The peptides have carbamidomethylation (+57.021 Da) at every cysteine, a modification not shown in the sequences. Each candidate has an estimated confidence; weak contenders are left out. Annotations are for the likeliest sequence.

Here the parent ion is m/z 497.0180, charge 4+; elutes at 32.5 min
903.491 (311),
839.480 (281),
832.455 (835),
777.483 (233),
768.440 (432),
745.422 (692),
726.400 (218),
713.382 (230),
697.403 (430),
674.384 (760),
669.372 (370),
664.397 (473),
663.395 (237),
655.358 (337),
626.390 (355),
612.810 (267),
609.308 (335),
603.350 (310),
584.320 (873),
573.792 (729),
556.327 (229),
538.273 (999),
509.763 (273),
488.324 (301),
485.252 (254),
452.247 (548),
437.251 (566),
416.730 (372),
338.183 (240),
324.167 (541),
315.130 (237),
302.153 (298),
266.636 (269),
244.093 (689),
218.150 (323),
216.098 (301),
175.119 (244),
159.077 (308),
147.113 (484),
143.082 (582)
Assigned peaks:
147.11 → y1
218.15 → y2
488.32 → y5
603.35 → y6
674.38 → y7
745.42 → y8
832.46 → y9
416.73 → y9^2
903.49 → y10
452.25 → y10^2
509.76 → y11^2
538.27 → y12^2
573.79 → y13^2
609.31 → y14^2
324.17 → b3
437.25 → b4
584.32 → b5
697.40 → b6
768.44 → b7
839.48 → b8
556.33 → a5
143.08 → internal-AA
159.08 → internal-AS
244.09 → internal-AGD
315.13 → internal-AAGD
338.18 → internal-SHI
485.25 → internal-SHIF
Rank 1: VSHIFIAAAGDASAADKAAAK (99%)
Molecular formula: C87H141N25O28 | Error: +2.6 ppm | Explained intensity: 77% | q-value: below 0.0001 | Stretches of unproven order: V1-H3, K17-A19

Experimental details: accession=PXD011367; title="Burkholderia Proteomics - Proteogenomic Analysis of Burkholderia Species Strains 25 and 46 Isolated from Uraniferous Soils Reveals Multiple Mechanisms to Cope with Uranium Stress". Sample source (organism): Burkholderia sp. H5.7(2011). Recorded for this sample: strain: SRS-46; genome: SAMN08567954; material: cells; treatment: untreated (no uranium); dose: 0 µM uranium; time: 1 day; medium: 4 M medium with 0.04% yeast extract. The proteins underwent trypsin digestion. The measurements were made on Q Exactive.